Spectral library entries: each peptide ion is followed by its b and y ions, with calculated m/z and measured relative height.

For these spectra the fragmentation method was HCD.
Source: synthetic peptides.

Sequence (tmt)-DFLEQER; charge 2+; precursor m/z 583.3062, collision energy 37
175.12 999 y1
304.16 80 y2
345.20 599 b1
432.22 390 y3
492.27 669 b2
561.26 110 y4
605.35 789 b3
674.35 160 y5
734.39 849 b4
821.42 899 y6
862.45 340 b5
991.49 300 b6

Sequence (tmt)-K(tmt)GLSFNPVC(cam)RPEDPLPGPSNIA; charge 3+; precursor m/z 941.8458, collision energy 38
203.14 30 y2
322.73 20 b2^2
379.27 50 b3^2
422.79 100 b4^2
496.32 110 b5^2
501.27 80 y5
553.34 400 b6^2
587.43 190 b1
601.87 70 b7^2
644.45 50 b2
651.40 70 b8^2
655.34 310 y7
731.42 40 b9^2
757.53 50 b3
809.47 110 b10^2
844.57 50 b4
922.52 120 b12^2
980.03 999 b13^2
991.63 30 b5
1028.56 70 b14^2
1085.10 160 b15^2
1105.68 140 b6
1162.14 50 b17^2

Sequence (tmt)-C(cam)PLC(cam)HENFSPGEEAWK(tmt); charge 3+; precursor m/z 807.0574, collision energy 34
376.28 579 y1
390.20 290 b1
449.22 430 b5^2
487.25 20 b2
513.74 789 b6^2
523.28 200 y7^2
562.36 460 y2
566.80 30 y8^2
570.76 999 b7^2
600.34 290 b3
633.39 390 y3
644.29 340 b8^2
687.81 230 b9^2
760.37 579 b4
762.43 230 y4
764.85 20 b11^2
829.37 30 b12^2
891.48 80 y5
897.43 110 b5
929.41 20 b14^2
948.50 170 y6
1026.47 40 b6
1045.55 669 y7
1132.58 220 y8
1140.51 50 b7
1279.65 50 y9
1287.58 30 b8
1374.61 30 b9
1393.69 40 y10

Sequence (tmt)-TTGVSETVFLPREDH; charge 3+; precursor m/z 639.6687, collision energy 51
156.08 330 y1
271.10 90 y2
327.15 20 y5^2
331.22 280 b1
400.15 50 y3
432.27 270 b2
489.29 999 b3
588.36 450 b4
653.30 70 y5
675.39 210 b5
766.38 20 y6
804.43 150 b6
905.48 40 b7
913.45 20 y7